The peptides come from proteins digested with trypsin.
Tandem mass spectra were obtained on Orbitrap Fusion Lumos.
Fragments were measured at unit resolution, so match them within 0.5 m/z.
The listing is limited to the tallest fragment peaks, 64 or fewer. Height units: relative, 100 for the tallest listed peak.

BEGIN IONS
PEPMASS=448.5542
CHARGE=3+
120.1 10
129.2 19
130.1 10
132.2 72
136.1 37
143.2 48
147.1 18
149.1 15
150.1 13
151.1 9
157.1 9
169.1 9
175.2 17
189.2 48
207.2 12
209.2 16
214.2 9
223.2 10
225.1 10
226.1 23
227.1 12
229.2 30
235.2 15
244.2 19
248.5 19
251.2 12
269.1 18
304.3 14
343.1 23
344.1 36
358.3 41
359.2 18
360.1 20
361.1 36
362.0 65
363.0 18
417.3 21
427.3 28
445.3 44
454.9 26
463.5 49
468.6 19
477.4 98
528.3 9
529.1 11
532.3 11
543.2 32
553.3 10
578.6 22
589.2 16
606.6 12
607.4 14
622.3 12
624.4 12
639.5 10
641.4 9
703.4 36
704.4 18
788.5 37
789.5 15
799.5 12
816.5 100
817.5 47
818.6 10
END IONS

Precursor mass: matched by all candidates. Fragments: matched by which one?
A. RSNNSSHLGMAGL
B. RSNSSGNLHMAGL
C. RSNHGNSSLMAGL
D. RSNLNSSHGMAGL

(B)

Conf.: confident
Annotation: b8 (816.5), b9++ (477.4), y1 (132.2), y2 (189.2), b8 isotope (817.5), b4 (445.3), b3 (358.3), b7 (703.4), b10++ (543.2), b4-H2O (427.3), b11++ (578.6), a4 (417.3), b2 (244.2), a1 (129.2), b7 isotope (704.4), b5 (532.3), b4++ (223.2), y5 (528.3), y6 (641.4)